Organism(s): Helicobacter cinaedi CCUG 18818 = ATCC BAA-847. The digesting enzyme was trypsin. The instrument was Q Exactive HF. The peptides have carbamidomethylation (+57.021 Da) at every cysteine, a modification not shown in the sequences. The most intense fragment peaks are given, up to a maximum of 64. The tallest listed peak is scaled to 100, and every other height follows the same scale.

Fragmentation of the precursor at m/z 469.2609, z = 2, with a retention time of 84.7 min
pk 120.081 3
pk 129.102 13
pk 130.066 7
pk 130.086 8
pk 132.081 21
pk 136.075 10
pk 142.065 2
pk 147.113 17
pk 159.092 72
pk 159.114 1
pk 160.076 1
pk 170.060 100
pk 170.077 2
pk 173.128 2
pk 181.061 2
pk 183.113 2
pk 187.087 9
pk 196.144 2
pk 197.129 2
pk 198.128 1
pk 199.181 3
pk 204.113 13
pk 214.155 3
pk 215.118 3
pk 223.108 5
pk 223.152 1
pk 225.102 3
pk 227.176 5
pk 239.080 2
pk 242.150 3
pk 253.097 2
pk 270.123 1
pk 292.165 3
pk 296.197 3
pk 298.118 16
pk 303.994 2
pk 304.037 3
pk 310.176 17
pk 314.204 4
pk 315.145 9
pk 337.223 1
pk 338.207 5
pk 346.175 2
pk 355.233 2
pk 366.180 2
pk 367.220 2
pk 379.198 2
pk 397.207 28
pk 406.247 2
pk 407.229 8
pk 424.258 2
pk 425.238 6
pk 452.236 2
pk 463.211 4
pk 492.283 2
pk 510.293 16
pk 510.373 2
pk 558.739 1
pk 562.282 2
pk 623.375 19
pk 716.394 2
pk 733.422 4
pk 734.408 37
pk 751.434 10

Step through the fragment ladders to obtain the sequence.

Charge 2+ and m/z 469.2609 put the neutral mass of the precursor at 936.507 Da.

y series, read from the C-terminus, starting from water plus a proton (19.018):
y1 147.113: +128.095 = K
y2 310.176: +163.063 = Y
y3 397.207: +87.031 = S
y4 510.293: +113.086 = L/I
y5 623.375: +113.082 = L/I
y6 751.434: +128.059 = Q
The last y ion falls 186.08 short of MH+, which corresponds to W

The peptide that matches is WQILSYK, with a calculated mass of 936.507 Da. Note that the steps do not separate L from I.

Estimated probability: 0.99
Ion assignments: y1-H2O 129.10, y1-NH3 130.09, immonium Y 136.08, y1 147.11, immonium W 159.09, int(IL-CO) 199.18, int(QI-CO) 214.16, int(IL) 227.18, int(QI) 242.15, y2-H2O 292.17, int(ILS-H2O) 296.20, b2-NH3 298.12, y2 310.18, int(ILS) 314.20, b2 315.15, int(QIL) 355.23, y6-H2O^2 367.22, y3-H2O 379.20, y3 397.21, y4-H2O 492.28, y4 510.29, y5 623.38, y6-H2O 733.42, y6-NH3 734.41, y6 751.43